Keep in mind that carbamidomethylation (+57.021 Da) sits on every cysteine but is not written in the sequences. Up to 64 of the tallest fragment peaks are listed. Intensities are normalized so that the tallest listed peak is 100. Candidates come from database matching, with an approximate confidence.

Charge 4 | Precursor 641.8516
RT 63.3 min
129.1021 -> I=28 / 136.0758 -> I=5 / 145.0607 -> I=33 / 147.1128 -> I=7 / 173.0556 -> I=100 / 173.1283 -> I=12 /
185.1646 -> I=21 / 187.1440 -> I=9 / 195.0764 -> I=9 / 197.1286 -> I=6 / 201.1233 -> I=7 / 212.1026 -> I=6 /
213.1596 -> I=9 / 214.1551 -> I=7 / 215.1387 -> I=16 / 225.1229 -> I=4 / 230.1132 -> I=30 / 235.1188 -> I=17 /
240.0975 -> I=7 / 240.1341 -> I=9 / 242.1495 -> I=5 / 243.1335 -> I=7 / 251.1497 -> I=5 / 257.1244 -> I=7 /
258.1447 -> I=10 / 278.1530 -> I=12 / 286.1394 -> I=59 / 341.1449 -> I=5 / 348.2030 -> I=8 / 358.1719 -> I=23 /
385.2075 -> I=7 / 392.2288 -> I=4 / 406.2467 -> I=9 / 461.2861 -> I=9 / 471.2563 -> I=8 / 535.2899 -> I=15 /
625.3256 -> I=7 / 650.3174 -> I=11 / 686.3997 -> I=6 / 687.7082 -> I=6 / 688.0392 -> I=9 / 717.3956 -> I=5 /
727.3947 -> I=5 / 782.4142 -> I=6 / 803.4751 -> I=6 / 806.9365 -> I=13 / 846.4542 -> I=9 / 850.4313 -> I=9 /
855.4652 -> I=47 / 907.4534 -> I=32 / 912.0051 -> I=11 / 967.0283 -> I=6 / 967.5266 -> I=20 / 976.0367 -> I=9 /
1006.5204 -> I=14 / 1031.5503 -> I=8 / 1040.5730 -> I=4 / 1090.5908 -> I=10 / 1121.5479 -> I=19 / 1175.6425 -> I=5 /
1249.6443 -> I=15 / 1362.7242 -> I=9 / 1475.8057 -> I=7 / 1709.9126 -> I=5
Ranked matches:
1. (carb)-ELVTQQLPHLLKDVGSLDEKMK: secure, 99%
Formula: C112H190N30O36S | Precursor mass error: +3.6 ppm | Bond coverage: 19 of 21 | Protein: Protein S100-A13 (S100A13, Q99584) | Precursor neutral mass: 2563.377 Da | Order not shown by the fragments: T4-Q5, S16-L17
Fragment assignments:
b1	173.06
b2	286.14
precursor+++	855.47
a1	145.06
y8	907.45
internal TQ	230.11
y1-H2O	129.10
internal TQQ	358.17
internal LV-CO	185.16
y17-NH3++	967.53
y10	1121.55
internal PH	235.12
y4	535.29
y11	1249.64
y9	1006.52
y14++	806.94
internal VT-CO	173.13
y2	278.15
y16++	912.01
y5	650.32
y19++	1090.59
a2	258.14
internal LPHL	461.29
y17++	976.04
internal LV	213.16
y12	1362.72
y3	406.25
y15-H2O++	846.45
y7	850.43
internal LPH	348.20
y18-NH3++	1031.55
internal TQQL	471.26
y11++	625.33
internal VT	201.12
y1	147.11
internal QL-CO	214.16
b3	385.21
internal QQ	257.12
y13	1475.81
y17-H2O++	967.03
internal TQ-H2O	212.10
y15	1709.91
internal QL	242.15
internal HL	251.15
y19+++	727.39

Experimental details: Sample origin: Homo sapiens. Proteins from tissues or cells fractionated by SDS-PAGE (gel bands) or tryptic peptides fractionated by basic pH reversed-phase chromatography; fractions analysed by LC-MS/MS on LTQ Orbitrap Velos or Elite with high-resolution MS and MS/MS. Conditions of this sample: clinical group: histologically normal; time: fetal; material: testis; extract: basic reversed-phase peptide fractionation; method: basic reversed-phase fractionation, LTQ Orbitrap Elite; fraction: 19. Protein cleavage by trypsin. Fragmentation mode: HCD.